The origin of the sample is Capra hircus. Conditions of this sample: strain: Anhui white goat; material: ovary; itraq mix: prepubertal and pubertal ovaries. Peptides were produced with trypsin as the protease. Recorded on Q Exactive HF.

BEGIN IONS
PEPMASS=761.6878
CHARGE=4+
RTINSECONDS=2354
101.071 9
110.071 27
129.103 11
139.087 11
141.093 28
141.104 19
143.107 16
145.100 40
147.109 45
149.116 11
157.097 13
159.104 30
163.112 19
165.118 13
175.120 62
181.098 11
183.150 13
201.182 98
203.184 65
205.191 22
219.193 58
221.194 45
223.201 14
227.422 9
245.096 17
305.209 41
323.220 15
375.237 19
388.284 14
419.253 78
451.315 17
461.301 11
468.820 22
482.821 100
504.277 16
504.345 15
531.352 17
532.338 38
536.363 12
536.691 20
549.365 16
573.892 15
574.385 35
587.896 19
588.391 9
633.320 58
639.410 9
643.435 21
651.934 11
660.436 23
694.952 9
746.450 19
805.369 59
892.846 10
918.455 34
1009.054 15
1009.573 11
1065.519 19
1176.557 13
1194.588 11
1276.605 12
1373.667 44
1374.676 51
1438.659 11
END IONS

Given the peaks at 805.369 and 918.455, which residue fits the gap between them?
The gap equals 113.086 and corresponds to leucine or isoleucine (L/I), which has a residue mass of 113.084.

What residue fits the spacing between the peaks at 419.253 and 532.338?
Delta = 113.085; match: leucine or isoleucine (L/I) (residue mass 113.084).

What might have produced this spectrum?
* (itraq8)-NLK(itraq8)PIK(itraq8)PM(ox)QFLGDEETVR (confidence 99%)

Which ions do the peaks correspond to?
101.071  imm(Q)
175.120  y1
375.237  y3
419.253  b1
482.821  b3(2+)
504.277  y4
504.345  a2
531.352  b4(2+)
532.338  b2
536.363  b6(3+)
587.896  b5(2+)
633.320  y5
805.369  y7
918.455  y8
1065.519  y9
1176.557  y10-NH3
1373.667  y12-CH4SO
1374.676  y12-CH4SO 13C

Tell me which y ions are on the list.
y1, y3, y4, y5, y7, y8 and y9.

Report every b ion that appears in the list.
b1, b2, b3, b4, b5 and b6.